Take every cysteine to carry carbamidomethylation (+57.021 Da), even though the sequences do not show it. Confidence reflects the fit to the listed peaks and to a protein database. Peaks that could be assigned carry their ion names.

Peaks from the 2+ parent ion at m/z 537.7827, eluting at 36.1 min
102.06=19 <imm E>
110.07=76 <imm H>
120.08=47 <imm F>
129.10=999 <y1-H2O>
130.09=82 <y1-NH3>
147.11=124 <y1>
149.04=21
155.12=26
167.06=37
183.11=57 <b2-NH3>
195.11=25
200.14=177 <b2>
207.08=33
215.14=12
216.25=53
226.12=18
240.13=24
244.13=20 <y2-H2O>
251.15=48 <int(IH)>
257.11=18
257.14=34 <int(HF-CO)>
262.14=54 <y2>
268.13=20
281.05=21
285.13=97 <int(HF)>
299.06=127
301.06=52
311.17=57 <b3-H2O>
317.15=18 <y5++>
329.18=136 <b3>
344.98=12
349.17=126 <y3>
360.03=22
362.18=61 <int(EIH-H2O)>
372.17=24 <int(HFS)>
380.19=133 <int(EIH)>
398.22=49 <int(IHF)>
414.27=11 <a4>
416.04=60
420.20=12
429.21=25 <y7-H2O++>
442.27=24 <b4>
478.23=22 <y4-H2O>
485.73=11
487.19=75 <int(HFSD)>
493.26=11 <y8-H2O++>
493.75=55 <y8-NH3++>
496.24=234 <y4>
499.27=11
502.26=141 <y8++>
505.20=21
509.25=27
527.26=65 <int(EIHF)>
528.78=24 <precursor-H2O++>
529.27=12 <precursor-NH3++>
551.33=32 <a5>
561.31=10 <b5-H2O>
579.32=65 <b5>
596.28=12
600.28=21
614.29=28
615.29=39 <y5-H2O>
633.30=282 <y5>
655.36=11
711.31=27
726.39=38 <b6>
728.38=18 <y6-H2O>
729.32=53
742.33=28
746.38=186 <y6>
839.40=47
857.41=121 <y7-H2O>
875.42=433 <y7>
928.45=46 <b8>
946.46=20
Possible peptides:
#1 AKEIHFSDK (99%)
Precursor mass error: +0.3 ppm | Neutral mass: 1073.551 Da | Order taken from the database: none

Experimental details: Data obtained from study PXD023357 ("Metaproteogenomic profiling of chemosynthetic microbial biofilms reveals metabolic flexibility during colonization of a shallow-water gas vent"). Conditions of this sample: organism: microbial mat metagenome (Epsilon- and Gammaproteobacteria); material: filamentous microbial biofilm; setting: shallow-water marine gas vent, about 3 m depth; extract: total protein, Laemmli buffer and urea, in-gel trypsin digest; method: label-free nanoLC-MS/MS, C18, Q Exactive HF, data-dependent acquisition. Proteins were proteolysed with trypsin.